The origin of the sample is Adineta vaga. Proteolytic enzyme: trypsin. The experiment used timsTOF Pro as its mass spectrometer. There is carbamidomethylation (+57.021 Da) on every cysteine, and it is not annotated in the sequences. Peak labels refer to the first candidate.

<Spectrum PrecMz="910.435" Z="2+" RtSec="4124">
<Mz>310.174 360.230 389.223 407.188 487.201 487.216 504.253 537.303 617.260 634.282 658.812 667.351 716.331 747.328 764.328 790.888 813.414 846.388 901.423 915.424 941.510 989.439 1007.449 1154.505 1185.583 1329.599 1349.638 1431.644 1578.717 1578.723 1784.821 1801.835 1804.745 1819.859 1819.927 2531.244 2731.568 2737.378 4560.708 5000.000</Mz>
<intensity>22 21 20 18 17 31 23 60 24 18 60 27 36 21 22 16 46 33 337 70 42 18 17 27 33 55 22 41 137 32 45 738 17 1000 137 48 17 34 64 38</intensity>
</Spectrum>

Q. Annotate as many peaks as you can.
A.
310.174: y2
537.303: y4
813.414: y6
941.510: y7
1185.583: y9
658.812: y10 2+
1431.644: y11
716.331: y11 2+
1578.717: y12
389.223: b3
764.328: b6
1007.449: b8
1154.505: b9
407.188: y3-NH3
487.216: b4-NH3
989.439: b8-H2O
747.328: b12-NH3 2+
901.423: parent-H2O 2+
1819.859: parent

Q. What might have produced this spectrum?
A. QIFDMEDKFELNYK (confidence 0.99)